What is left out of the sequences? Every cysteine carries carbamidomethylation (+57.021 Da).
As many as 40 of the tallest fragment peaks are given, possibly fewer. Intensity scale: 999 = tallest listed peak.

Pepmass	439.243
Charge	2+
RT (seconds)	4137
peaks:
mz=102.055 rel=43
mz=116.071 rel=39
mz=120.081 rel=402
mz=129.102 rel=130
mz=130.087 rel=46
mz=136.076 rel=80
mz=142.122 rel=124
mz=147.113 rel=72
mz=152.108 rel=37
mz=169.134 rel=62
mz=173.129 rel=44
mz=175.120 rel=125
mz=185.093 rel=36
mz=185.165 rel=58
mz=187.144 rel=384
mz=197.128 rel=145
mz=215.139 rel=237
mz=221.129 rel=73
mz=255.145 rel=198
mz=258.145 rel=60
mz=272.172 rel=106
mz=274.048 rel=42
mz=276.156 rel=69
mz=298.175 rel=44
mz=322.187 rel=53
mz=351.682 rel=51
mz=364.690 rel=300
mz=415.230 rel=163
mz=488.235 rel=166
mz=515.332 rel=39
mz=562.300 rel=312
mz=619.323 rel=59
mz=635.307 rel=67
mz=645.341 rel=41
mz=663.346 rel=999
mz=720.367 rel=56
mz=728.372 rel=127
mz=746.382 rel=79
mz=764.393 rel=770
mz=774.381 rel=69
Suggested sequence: ITTFE(me)PR
Probability: 0.90
Modifications: methylation on E5; Chemical formula: C40H64N10O12; Calculated mass: 876.4705 Da; Share of listed intensity explained: 67%; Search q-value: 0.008; Source protein: Small ribosomal subunit protein bS1m (MRP51, Q02950); Taxon: Saccharomyces cerevisiae; Order not fixed by the main ion series: none
Ion assignments:
- 663.346: y(5)
- 764.393: y(6)
- 120.081: immonium F
- 187.144: a(2)
- 562.300: y(4)
- 215.139: b(2)
- 255.145: y(2)-NH3
- 415.230: y(3)
- 197.128: b(2)-H2O
- 175.120: y(1)
- 272.172: y(2)
- 746.382: y(6)-H2O
- 298.175: b(3)-H2O
- 645.341: y(5)-H2O

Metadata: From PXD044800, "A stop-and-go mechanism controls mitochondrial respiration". Sample species: Saccharomyces cerevisiae. Conditions of this sample: material: mitochondria. Protein digestion was performed with trypsin. Data were collected on Orbitrap Exploris 480.